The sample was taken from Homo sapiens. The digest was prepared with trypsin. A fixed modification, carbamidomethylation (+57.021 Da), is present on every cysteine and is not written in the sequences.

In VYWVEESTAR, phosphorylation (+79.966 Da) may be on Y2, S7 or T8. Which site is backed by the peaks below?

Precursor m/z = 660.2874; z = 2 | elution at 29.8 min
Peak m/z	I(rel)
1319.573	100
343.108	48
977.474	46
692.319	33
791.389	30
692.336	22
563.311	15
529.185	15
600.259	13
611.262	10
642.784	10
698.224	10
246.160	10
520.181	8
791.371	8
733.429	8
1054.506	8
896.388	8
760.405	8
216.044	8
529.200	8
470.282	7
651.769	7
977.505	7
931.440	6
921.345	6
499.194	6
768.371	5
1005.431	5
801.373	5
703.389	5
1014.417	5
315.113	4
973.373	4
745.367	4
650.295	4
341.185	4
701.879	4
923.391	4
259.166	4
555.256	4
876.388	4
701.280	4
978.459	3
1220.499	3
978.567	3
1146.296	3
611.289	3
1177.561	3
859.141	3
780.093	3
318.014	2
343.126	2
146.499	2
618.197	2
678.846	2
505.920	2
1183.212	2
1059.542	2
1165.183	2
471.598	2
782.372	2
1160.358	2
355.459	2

The modification is on Y2: VY(+79.97)WVEESTAR. On the basis of b2 at 343.108, y6 at 692.319 and y8 at 977.474, the site that fits is Y2, not S7. There is a fit between b2 at 343.108, y6 at 692.319 and y8 at 977.474 and Y2, and none between b2 at 343.108, y6 at 692.319 and y8 at 977.474 and T8.

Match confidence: high
Peak labels: 1319.573 precursor; 343.108 b2; 977.474 y8; 692.319 y6; 791.389 y7; 529.185 b3; 246.160 y2; 216.044 Imm-Y(ph); 651.769 precursor-NH3^2; 315.113 a2; 973.373 b7; 1220.499 y9; 611.289 precursor-H3PO4^2